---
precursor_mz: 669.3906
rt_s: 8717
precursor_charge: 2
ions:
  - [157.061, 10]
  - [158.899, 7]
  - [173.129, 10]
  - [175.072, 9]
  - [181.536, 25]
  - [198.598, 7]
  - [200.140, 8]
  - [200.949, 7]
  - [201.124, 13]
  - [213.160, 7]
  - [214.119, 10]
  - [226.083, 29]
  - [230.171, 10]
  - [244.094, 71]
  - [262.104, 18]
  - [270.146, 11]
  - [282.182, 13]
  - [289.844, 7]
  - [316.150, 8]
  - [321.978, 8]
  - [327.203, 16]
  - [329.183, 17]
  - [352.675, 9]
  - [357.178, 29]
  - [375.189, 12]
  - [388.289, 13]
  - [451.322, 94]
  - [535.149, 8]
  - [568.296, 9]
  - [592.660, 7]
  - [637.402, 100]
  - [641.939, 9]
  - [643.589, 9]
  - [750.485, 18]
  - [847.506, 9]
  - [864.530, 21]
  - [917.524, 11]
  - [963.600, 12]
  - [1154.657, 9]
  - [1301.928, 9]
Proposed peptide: SSSLVNLWK[TMTpro], 99%
Modifications: a TMTpro tag on K9
Chemical formula: C55[13C]7H101N13[15N]2O17
Calculated monoisotopic mass: 1336.7675 Da
Matched intensity: 65%
Cleavages seen: 7 of 8
Protein match: Metabotropic glutamate receptor 5 (Grm5, Q3UVX5)
Species: Mus musculus
Precursor neutral mass: 1336.767 Da
Order not shown by the fragments: none
Assigned peaks: {"y1": 451.322, "y2": 637.402, "y3": 750.485, "y4": 864.530, "y5": 963.600, "b2": 175.072, "b3": 262.104, "b4": 375.189, "y4-NH3": 847.506, "b2-H2O": 157.061, "b3-H2O": 244.094, "b4-H2O": 357.178, "SL-CO internal": 173.129, "SL internal": 201.124, "LV internal": 213.160, "VN internal": 214.119, "LVN internal": 327.203}

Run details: The sample analysed here came from Mus musculus. Sample details: strain: Ts65Dn x B6C3F1 offspring; material: cerebral cortex synaptic fraction; extract: Triton-insoluble synaptic fraction. Digest: trypsin. Spectra from Orbitrap Fusion.